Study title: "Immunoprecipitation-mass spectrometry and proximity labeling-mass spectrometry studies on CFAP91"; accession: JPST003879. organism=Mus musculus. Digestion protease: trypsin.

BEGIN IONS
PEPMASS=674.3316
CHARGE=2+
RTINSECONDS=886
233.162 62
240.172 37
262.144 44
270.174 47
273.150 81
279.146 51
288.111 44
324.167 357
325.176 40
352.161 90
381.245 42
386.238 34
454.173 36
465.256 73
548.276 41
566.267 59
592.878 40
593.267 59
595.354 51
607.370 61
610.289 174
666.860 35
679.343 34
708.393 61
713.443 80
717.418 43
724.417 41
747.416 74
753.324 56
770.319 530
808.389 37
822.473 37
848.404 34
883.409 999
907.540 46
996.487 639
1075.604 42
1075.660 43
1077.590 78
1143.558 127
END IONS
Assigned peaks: y5 = 610.289, y6 = 770.319, y7 = 883.409, y8 = 996.487, y9 = 1143.558, b2 = 352.161, b3 = 465.256, y5-NH3 = 593.267, a2 = 324.167
Potential peptides:
  [Carbamidomethyl]-FFLLC[Carbamidomethyl]GQYSR (confidence 0.85)
Elemental formula: C62H90N16O16S; Share of listed intensity explained: 67%; Protein's organism: Mus musculus; Order taken from the database: G6-R10